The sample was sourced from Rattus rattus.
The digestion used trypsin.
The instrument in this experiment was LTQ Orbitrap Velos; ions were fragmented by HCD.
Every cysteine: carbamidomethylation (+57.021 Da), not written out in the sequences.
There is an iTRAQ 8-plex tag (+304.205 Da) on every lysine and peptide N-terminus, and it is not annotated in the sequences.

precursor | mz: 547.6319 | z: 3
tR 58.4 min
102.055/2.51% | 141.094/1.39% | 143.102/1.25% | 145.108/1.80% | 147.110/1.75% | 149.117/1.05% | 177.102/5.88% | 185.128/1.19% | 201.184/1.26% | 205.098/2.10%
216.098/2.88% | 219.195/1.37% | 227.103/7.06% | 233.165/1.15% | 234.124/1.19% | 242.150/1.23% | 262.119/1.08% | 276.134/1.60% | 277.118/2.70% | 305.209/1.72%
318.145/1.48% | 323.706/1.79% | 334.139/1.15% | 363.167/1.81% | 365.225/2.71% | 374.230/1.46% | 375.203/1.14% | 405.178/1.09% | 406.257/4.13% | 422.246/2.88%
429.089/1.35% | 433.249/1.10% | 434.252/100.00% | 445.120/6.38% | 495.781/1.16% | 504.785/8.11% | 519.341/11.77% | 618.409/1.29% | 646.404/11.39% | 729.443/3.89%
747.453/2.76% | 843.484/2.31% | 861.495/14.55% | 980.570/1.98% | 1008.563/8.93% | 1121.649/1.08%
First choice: EIVTNFLAGFEP
Certainty: confident, 99%
Modifications: only the fixed ones
Formula: C70[13C]7H117N16[15N]O22
Calculated monoisotopic mass: 1639.8764 Da
Precursor error: -1.6 ppm
Neutral mass: 1639.874 Da
Ion assignments:
434.252 b1+
646.404 b3+
747.453 b4+
861.495 b5+
1008.563 b6+
1121.649 b7+
227.103 y2-H2O+
729.443 b4-H2O+
843.484 b5-H2O+
406.257 a1+
519.341 a2+
618.409 a3+
980.570 a6+
177.102 int GF-CO
185.128 int LA
205.098 int GF
216.098 int TN
234.124 int NF-CO
242.150 int LAG
262.119 int NF
276.134 int AGF
277.118 int FE
334.139 int GFE
363.167 int TNF
375.203 int NFL
405.178 int AGFE
102.055 imm. E
305.209 intact tag